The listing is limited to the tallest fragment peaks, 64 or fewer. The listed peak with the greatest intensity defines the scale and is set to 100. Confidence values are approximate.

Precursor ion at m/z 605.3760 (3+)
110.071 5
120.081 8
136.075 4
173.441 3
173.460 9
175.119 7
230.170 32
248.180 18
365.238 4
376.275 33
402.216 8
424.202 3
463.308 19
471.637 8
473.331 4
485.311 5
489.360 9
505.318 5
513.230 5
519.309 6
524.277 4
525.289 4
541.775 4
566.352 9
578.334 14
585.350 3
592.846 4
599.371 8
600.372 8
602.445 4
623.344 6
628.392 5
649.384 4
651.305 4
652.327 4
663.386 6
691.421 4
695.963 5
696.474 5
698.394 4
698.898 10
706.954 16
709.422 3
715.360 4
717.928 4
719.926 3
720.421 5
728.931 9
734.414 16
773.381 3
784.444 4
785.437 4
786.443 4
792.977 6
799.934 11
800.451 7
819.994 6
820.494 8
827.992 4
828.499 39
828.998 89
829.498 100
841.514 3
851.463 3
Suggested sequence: [TMT6plex]-GDK[TMT6plex]GNLFILK[TMT6plex] and a sodium ion in place of a proton (+21.982 Da), position not fixed by the fragments
Conf.: speculative
Measured neutral mass: 1813.106 Da
Explained peaks:
  120.08 imm(F)
  230.17 whole tag
  376.28 y_1
  424.20 b_2
  489.36 y_2
  599.37 precursor-H2O+++
  602.45 y_3
  663.39 b_8++
  695.96 y_8++
  719.93 b_9++

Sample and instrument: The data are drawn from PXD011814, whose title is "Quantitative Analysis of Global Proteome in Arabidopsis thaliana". Sample species: Arabidopsis thaliana. The sample: material: seedling. The digestion used trypsin. Measured on Q Exactive (HCD).